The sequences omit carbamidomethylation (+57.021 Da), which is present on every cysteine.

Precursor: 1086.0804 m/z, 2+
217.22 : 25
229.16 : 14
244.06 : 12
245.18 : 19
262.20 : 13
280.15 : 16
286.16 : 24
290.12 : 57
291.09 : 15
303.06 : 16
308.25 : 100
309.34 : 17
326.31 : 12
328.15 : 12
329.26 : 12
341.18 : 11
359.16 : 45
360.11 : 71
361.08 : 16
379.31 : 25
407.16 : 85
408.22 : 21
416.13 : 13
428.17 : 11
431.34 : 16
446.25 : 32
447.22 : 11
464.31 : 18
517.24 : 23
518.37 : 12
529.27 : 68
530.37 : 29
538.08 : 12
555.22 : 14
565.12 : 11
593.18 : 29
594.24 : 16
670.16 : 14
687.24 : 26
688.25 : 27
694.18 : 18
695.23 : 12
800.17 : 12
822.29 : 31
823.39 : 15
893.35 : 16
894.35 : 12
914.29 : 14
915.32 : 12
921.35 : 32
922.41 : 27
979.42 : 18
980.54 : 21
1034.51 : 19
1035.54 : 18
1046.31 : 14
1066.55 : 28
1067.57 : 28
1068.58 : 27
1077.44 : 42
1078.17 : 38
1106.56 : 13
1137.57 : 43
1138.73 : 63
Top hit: HGIVGETQVIASSFTDLIQR
Confidence: firm
Modifications: none | Formula: C95H155N27O31 | Explained intensity: 51% | Residues whose order the peaks leave open: H1-I3, S13-D16, Q19-R20
Labelled peaks: 280.15 a3, 286.16 y2-NH3, 290.12 b3-H2O, 303.06 y2, 308.25 b3, 379.31 a4, 407.16 b4, 408.22 b4 M+1, 416.13 y3, 446.25 b5-H2O, 447.22 b5-H2O M+1, 464.31 b5, 529.27 y4, 530.37 y4 M+1, 593.18 b6, 694.18 b7, 822.29 b8, 823.39 b8 M+1, 893.35 a9, 921.35 b9, 979.42 y8, 1034.51 b10, 1066.55 y9, 1077.44 parent-H2O++, 1137.57 y10

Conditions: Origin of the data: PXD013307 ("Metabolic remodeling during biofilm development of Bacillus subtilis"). Organism of origin: Bacillus subtilis subsp. subtilis NCIB 3610 = ATCC 6051 = DSM 10. Experimental condition: strain: NCIB 3610; material: pellicle biofilm cells; time: 28 h. Digestion enzyme: trypsin. Fragmentation was carried out by HCD. Fragment m/z values are accurate only to about 0.5.